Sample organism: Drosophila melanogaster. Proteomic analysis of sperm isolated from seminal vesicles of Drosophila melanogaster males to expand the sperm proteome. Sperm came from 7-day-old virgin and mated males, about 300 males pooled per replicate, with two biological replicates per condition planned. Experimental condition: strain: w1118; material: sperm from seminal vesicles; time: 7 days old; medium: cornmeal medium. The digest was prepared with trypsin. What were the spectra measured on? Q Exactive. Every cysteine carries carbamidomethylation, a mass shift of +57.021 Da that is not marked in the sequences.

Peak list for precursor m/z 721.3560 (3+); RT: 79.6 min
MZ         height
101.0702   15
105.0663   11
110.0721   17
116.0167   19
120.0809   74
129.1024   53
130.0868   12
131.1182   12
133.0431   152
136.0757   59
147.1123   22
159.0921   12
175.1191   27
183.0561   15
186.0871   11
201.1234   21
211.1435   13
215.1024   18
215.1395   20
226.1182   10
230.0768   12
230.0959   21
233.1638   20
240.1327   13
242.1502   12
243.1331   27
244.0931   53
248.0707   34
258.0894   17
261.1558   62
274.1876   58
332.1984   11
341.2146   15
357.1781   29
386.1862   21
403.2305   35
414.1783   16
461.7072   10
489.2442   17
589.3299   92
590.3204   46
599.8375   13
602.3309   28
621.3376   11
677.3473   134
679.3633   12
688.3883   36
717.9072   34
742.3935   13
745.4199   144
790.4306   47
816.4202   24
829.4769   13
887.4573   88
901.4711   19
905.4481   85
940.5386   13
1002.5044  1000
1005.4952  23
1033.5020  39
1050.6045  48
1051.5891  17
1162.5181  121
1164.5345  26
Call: IFAQAAVDALCPCGVSVEVR
Confidence: 90%
Mods: only the fixed ones
Formula: C93H152N26O29S2
Calculated monoisotopic mass: 2161.0660 Da
Bond coverage: 14 of 19
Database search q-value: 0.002
Protein: Cytosol aminopeptidase (loopin-1, Q7K2S9)
Protein's organism: Drosophila melanogaster
Neutral mass: 2161.046 Da
Annotation:
175.1191,y1
274.1876,y2
403.2305,y3
589.3299,y5
688.3883,y6
745.4199,y7
905.4481,y8
1002.5044,y9
1162.5181,y10
261.1558,b2
332.1984,b3
602.3309,b6
816.4202,b8
887.4573,b9
233.1638,a2
215.1024,int. VD
230.0959,int. CP-CO
242.1502,int. AAV
258.0894,int. CP
357.1781,int. AAVD
414.1783,int. PCGV
101.0702,immonium Q
120.0809,immonium F
133.0431,immonium C(cam)